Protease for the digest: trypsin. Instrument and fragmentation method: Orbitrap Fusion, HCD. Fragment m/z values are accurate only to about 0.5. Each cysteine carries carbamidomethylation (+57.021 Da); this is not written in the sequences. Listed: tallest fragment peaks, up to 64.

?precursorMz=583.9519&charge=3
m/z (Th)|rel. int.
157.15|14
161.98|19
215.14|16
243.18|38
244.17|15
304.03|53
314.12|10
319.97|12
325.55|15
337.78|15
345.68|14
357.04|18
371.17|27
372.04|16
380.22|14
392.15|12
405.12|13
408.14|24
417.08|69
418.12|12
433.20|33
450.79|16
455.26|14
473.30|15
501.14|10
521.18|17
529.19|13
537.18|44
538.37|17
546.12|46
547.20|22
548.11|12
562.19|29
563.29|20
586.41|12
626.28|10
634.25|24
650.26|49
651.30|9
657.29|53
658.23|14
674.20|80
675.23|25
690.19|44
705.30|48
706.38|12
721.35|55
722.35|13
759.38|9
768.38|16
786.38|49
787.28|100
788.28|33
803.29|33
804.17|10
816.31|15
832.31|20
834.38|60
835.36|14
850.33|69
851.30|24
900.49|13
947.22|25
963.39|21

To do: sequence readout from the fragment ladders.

The neutral mass calculated from the precursor m/z 583.9519 and charge 3+ is 1748.834 Da.

The y series goes from the C-terminus, and its starting value is water plus a proton (19.018):
y 408.14: +389.12 = a stretch of undetermined residues
y 537.18: +129.04 = E
y 650.26: +113.08 = L/I
y 721.35: +71.09 = A
y 850.33: +128.98 = E
y 963.39: +113.06 = L/I
Final y -> MH+: 786.45 = a stretch of undetermined residues

b ions: N-terminus first, starting mass one proton (1.007):
b2 304.03: +303.02 = a gap, perhaps F + R, or M(+15.99) + R
b3 417.08: +113.05 = L/I
b4 546.12: +129.04 = E
b5 674.20: +128.08 = K/Q
b6 787.28: +113.08 = L/I
b7 900.49: +113.21 = L/I

These singly charged ions give only part of the sequence: [303.02 Da]LE(K/Q)LLEALE[389.12 Da]. L = Leu or Ile.

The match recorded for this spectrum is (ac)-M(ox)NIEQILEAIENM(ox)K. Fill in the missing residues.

- (ac)-M(ox)N: calculated 303.089, observed 303.02
- NM(ox)K: calculated 389.173, observed 389.12
Peptide mass: 1748.832 Da (calculated).

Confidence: 0.99
Ions assigned: 408.14 is y3 +NM(ox)K; 537.18 is y4 +E; 650.26 is y5 +I; 325.55 is y5^2+; 721.35 is y6 +A; 850.33 is y7 +E; 963.39 is y8 +L; 304.03 is b2 +(ac)-M(ox)N; 417.08 is b3 +I; 546.12 is b4 +E; 674.20 is b5 +Q; 787.28 is b6 +I; 900.49 is b7 +L; 450.79 is b7^2+; 161.98 is a1; 418.12 is b3 isotope; 538.37 is y4 isotope; 547.20 is b4 isotope; 651.30 is y5 isotope; 675.23 is b5 isotope; 722.35 is y6 isotope; 788.28 is b6 isotope; 851.30 is y7 isotope